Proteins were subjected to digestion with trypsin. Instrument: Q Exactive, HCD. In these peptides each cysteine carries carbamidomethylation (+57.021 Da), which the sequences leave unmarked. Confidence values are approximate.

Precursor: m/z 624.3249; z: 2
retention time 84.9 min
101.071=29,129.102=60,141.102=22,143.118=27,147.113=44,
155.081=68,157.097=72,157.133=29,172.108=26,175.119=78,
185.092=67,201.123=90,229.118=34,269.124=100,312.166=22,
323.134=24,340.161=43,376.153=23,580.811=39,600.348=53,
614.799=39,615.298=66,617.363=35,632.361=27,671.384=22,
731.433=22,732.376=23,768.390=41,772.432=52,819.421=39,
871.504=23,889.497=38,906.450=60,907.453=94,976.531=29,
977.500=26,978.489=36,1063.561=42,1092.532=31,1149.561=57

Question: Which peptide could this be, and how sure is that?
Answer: SPSSGTVADVTVK
Confidence: 0.99

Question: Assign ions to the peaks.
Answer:
y1-H2O 129.10
y1 147.11
a2 157.10
b2 185.09
y12 2+ 580.81
y6 632.36
y7 731.43
y9 889.50
y10 976.53
y11 1063.56